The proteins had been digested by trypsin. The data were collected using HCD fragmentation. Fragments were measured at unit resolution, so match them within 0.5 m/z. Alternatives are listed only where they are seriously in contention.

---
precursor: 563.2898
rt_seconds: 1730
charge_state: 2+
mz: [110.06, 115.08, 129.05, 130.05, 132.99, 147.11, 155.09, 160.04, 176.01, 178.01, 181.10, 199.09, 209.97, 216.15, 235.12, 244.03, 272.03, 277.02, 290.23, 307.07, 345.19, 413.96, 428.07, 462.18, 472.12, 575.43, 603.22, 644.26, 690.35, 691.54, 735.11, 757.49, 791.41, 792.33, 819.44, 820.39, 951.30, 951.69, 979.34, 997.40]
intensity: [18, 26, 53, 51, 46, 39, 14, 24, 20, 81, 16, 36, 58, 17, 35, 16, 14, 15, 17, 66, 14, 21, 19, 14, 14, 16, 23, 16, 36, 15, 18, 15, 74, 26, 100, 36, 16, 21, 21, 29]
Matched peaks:
- y1-H2O, 129.05
- y1, 147.11
- y2, 307.07
- a3, 462.18
- b3-H2O, 472.12
- b4, 603.22
- b5, 690.35
- b5 13C, 691.54
- b6, 819.44
- b6 13C, 820.39
- b7, 979.34
Rank 1: [+57.0215]-RIYLSEC[+57.0215]K (55%)
Precursor neutral mass: 1124.565 Da